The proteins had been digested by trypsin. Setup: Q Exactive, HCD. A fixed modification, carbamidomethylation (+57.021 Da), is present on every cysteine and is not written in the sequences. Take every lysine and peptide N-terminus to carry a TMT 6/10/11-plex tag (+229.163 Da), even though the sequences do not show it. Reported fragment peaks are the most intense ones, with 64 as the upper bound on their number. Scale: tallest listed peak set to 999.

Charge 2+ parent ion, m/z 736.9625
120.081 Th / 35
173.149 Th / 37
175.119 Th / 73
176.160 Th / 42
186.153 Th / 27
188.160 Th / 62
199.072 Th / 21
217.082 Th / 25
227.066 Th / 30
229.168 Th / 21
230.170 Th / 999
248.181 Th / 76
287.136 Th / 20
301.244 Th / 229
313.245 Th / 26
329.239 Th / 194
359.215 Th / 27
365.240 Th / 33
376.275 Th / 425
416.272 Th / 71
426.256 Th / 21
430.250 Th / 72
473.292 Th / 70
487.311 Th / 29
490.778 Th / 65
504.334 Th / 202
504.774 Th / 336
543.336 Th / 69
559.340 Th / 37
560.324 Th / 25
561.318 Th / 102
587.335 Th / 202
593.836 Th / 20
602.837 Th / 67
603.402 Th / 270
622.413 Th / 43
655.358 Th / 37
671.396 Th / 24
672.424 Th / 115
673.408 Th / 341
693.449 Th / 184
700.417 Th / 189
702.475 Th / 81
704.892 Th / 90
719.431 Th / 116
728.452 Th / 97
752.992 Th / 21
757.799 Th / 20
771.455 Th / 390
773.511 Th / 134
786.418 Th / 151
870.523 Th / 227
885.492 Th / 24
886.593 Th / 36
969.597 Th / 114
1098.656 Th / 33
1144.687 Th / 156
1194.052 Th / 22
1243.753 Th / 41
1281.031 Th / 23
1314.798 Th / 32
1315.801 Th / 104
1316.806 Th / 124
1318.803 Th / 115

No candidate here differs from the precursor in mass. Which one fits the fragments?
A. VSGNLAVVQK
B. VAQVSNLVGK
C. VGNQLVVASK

Which one? A, VSGNLAVVQK. Count the b and y ions that match: 15 for A, 4 for B and 4 for C.

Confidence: 0.99
Peak assignments: 230.170: tag ion | 376.275: y1 | 771.455: b6 | 603.402: y3 | 301.244: a1 | 870.523: b7 | 587.335: b4 | 504.334: y2 | 329.239: b1 | 700.417: b5 | 1144.687: y9 | 773.511: y5 | 672.424: a5 | 969.597: b8 | 728.452: p-NH3++ | 702.475: y4 | 416.272: b2 | 473.292: b3 | 559.340: a4 | 886.593: y6 | 487.311: y2-NH3